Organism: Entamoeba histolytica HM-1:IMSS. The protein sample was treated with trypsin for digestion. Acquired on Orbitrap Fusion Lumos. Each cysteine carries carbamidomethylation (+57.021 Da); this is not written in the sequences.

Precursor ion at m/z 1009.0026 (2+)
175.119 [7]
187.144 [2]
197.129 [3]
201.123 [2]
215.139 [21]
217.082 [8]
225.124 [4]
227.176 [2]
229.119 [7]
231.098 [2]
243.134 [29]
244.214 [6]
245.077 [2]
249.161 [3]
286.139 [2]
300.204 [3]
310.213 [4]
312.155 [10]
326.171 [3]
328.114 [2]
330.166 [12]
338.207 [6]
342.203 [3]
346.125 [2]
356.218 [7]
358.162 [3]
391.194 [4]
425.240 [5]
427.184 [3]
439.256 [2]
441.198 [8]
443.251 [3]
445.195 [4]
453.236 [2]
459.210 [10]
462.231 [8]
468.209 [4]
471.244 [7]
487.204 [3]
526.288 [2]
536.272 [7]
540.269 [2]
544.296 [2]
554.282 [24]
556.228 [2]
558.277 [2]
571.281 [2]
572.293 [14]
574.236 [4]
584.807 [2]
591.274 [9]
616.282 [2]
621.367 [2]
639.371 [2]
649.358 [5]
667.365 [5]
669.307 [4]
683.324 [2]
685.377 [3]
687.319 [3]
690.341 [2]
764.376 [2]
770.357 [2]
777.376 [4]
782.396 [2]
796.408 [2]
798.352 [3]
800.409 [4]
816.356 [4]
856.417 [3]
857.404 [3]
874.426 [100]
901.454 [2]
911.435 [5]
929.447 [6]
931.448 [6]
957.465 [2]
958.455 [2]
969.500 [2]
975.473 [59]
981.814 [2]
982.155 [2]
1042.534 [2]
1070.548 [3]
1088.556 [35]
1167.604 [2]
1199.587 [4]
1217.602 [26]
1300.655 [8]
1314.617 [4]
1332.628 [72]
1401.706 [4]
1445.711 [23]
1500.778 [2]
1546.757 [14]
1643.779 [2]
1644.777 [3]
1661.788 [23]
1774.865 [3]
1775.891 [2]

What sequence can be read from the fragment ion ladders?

The 2+ precursor at m/z 1009.0026 corresponds to a neutral mass of 2015.991 Da.

y ladder (C-terminus first), start = water + proton (19.018):
y1 175.119: +156.101 = R
y3 391.194: +216.075 = a gap, perhaps D + T, or E + S
y4 462.231: +71.037 = A
y5 591.274: +129.043 = E
y6 690.341: +99.067 = V
y7 777.376: +87.035 = S
y8 874.426: +97.050 = P
y9 975.473: +101.047 = T
y10 1088.556: +113.083 = L/I
y11 1217.602: +129.046 = E
y12 1332.628: +115.026 = D
y13 1445.711: +113.083 = L/I
y14 1546.757: +101.046 = T
y15 1661.788: +115.031 = D
y16 1774.865: +113.077 = L/I
Last y ion to MH+: 242.13 = a gap, perhaps E + L/I, or K + N

b series read N-terminus first; origin at a proton (1.007):
b2 243.134: +242.127 = a gap, perhaps E + L/I, or K + N
b3 356.218: +113.084 = L/I
b4 471.244: +115.026 = D
b5 572.293: +101.049 = T
b6 685.377: +113.084 = L/I
b7 800.409: +115.032 = D
b8 929.447: +129.038 = E
b9 1042.534: +113.087 = L/I

Combined: <gap 242.127>LDTLDELTPSVEA<gap 216.075>R. These steps give only the mass of each gap. I and L are not distinguished.

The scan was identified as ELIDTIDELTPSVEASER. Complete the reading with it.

EL weighs 242.127, for the gap of 242.127.
SE weighs 216.075, for the gap of 216.075.
The whole peptide comes to 2015.990 Da, against 2015.991 measured.

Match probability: 99%
Ion assignments: [(175.119, "y1"), (391.194, "y3"), (462.231, "y4"), (591.274, "y5"), (690.341, "y6"), (777.376, "y7"), (874.426, "y8"), (975.473, "y9"), (1088.556, "y10"), (1217.602, "y11"), (1332.628, "y12"), (1445.711, "y13"), (1546.757, "y14"), (1661.788, "y15"), (1774.865, "y16"), (243.134, "b2"), (356.218, "b3"), (471.244, "b4"), (572.293, "b5"), (685.377, "b6"), (800.409, "b7"), (929.447, "b8"), (1042.534, "b9"), (856.417, "y8-H2O"), (857.404, "y8-NH3"), (957.465, "y9-H2O"), (958.455, "y9-NH3"), (1070.548, "y10-H2O"), (536.272, "y10-NH3^2+"), (1199.587, "y11-H2O"), (1314.617, "y12-H2O"), (1643.779, "y15-H2O"), (225.124, "b2-H2O"), (338.207, "b3-H2O"), (453.236, "b4-H2O"), (554.282, "b5-H2O"), (667.365, "b6-H2O"), (782.396, "b7-H2O"), (911.435, "b8-H2O"), (215.139, "a2"), (443.251, "a4"), (544.296, "a5"), (901.454, "a8"), (201.123, "internal-ID-CO"), (217.082, "internal-DT"), (227.176, "internal-LI"), (229.119, "internal-ID"), (245.077, "internal-DE"), (286.139, "internal-TPS"), (312.155, "internal-IDT-H2O"), (330.166, "internal-IDT"), (342.203, "internal-LID"), (358.162, "internal-IDE"), (445.195, "internal-DTID"), (459.210, "internal-TIDE"), (1644.777, "y15-H2O isotope")]